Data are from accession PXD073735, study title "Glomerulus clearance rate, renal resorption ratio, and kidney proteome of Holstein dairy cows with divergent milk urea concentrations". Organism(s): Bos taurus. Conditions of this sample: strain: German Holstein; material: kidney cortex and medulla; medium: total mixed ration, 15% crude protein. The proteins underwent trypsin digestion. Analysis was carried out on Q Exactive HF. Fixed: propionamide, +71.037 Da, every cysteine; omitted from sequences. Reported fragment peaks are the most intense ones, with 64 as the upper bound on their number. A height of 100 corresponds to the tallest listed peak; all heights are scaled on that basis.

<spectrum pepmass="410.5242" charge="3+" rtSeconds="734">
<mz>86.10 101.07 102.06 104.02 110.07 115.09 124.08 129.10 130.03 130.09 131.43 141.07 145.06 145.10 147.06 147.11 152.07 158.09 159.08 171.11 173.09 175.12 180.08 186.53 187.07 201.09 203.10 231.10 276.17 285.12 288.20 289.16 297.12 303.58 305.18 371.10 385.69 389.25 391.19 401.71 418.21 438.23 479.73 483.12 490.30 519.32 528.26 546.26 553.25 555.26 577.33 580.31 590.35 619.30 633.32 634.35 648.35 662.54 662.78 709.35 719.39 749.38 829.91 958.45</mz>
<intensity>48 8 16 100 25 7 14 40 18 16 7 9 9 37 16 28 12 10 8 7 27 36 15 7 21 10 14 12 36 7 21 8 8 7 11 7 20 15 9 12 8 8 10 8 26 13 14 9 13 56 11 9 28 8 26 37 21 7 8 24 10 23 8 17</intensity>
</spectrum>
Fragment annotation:
- y1 +R, 175.12
- y2 +L, 288.20
- y5 +SEE, 633.32
- y6(2+) +H, 385.69
- y8 +ST, 958.45
- y8(2+), 479.73
- y9(2+) +P, 528.26
- y1-NH3, 158.09
- a1, 147.06
- immonium L/I, 86.10
- immonium E, 102.06
- immonium H, 110.07
Peptide: CPSTHSEELR, 99%
Mods: only the fixed ones | Elemental formula: C49H80N16O19S | Mass error: +0.1 ppm | Explained intensity: 23% | Cleavages seen: 6 of 9 | Protein: Glutamate--cysteine ligase regulatory subunit (GCLM, Q2T9Y6) | Organism: Bos taurus | Precursor neutral mass: 1228.551 Da | Order not fixed by the main ion series: S3-T4, S6-E8
Likely co-fragmented peptide: ADGSTITR [z=2] - b2 187.07, y2 276.17, y3 389.25, y4 490.30, y5 577.33, y6 634.35, y7 749.38